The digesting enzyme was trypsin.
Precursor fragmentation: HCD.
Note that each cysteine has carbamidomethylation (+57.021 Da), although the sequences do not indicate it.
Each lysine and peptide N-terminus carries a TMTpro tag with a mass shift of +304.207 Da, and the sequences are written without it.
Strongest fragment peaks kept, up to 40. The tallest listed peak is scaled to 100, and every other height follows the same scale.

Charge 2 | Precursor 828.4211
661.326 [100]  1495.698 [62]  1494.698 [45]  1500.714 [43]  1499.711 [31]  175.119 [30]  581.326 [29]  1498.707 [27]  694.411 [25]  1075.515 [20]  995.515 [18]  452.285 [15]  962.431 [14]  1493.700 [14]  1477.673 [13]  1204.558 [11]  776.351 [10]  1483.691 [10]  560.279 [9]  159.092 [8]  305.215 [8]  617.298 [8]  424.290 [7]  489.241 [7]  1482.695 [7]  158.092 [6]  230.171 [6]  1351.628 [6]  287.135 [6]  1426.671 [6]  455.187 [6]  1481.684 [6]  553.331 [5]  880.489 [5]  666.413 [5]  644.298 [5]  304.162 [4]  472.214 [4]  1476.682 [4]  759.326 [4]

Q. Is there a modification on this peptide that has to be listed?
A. Nope.

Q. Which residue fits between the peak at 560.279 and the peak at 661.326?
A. The residue matching the gap of 101.047 is threonine (T), residue mass 101.048.

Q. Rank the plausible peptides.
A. {"FEIWDTAGQER": 0.99}

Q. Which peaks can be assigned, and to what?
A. 175.12 -> y1; 304.16 -> y2; 489.24 -> y4; 560.28 -> y5; 661.33 -> y6; 776.35 -> y7; 962.43 -> y8; 1075.52 -> y9; 1204.56 -> y10; 452.29 -> b1; 581.33 -> b2; 694.41 -> b3; 880.49 -> b4; 995.52 -> b5; 158.09 -> y1-17; 287.14 -> y2-17; 472.21 -> y4-17; 644.30 -> y6-17; 759.33 -> y7-17; 424.29 -> a1; 553.33 -> a2; 666.41 -> a3; 159.09 -> imm W; 305.22 -> intact tag

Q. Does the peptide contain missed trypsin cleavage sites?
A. Zero.

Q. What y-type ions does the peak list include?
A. y1, y2, y4, y5, y6, y7, y8, y9 and y10.